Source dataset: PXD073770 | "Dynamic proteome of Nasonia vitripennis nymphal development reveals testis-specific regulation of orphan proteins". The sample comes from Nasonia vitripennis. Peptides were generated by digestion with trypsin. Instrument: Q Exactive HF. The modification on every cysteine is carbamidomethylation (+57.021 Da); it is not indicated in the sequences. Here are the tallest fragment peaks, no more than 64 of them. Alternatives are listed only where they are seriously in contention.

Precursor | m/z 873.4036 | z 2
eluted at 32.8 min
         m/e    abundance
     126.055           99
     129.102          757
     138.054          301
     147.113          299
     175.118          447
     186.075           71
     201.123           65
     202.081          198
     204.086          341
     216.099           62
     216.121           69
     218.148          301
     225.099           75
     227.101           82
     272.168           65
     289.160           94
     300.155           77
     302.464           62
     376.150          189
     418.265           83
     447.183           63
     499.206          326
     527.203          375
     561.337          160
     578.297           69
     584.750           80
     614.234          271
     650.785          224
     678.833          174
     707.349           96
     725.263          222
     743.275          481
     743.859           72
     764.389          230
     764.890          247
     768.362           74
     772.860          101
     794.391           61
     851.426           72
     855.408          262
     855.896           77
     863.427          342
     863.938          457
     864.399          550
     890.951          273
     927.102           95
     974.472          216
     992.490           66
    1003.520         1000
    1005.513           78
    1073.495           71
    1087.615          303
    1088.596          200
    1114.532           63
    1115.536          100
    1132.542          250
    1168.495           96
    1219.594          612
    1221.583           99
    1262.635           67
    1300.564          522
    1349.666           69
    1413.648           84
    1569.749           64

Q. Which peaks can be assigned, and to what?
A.
147.113  y1 +K
218.148  y2 +A
418.265  y4 +SI
578.297  y5 +C
1003.520  y10
1219.594  y12 +SE
678.833  y13(2+) +H
707.349  y14(2+) +G
772.860  y15(2+) +M
202.081  b2 +SN
527.203  b5 +MGH
614.234  b6 +S
743.275  b7 +E
1168.495  b12
584.750  b12(2+)
129.102  y1-18
201.123  y2-17
1115.536  y11-17
725.263  b7-18
447.183  b9-18(2+)
499.206  a5
864.399  parent-18(2+)
216.099  int(ASG)

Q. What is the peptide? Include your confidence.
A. SNMGHSEPASGLCSIAK - 99%

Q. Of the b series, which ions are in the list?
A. b2, b5, b6, b7 and b12.

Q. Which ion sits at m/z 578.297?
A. The signal at m/z 578.297 corresponds to y5, namely the last 5 residues (CSIAK), charge 1+.

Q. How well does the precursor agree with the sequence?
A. The m/z should be 873.4009 in theory, so the error is +3.1 ppm.

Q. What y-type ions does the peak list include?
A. y1, y2, y4, y5, y10, y12, y13, y14 and y15.